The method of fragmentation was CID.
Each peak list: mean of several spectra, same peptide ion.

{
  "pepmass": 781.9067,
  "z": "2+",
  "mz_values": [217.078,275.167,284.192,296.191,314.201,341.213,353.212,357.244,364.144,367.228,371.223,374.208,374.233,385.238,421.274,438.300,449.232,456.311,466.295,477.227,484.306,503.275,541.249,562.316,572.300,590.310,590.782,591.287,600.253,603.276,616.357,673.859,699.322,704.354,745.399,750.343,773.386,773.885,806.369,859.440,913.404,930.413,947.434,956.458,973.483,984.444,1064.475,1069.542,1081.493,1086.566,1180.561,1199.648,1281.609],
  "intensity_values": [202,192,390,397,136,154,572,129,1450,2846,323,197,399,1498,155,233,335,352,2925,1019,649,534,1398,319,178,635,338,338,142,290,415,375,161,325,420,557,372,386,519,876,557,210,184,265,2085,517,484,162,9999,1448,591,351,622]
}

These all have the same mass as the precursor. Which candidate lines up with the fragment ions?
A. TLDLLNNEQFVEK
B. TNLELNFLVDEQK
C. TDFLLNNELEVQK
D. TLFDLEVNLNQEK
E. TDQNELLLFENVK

Candidate C, TDFLLNNELEVQK. How many b and y ions match? 0 for A, 1 for B, 16 for C, 5 for D and 2 for E.

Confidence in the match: almost certain
Peak labels: 275.17 [y2+] | 374.23 [y3+] | 503.28 [y4+] | 616.36 [y5+] | 745.40 [y6+] | 859.44 [y7+] | 973.48 [y8+] | 1086.57 [y9+] | 1199.65 [y10+] | 673.86 [y11++] | 217.08 [b2+] | 364.14 [b3+] | 477.23 [b4+] | 590.31 [b5+] | 704.35 [b6+] | 947.43 [b8+] | 956.46 [y8-NH3+] | 1069.54 [y9-NH3+] | 572.30 [b5-H2O+] | 930.41 [b8-NH3+] | 449.23 [a4+] | 562.32 [a5+] | 773.39 [parent-NH3++] | 341.21 [internal-LLN] | 773.89 [parent-NH3++ 13C]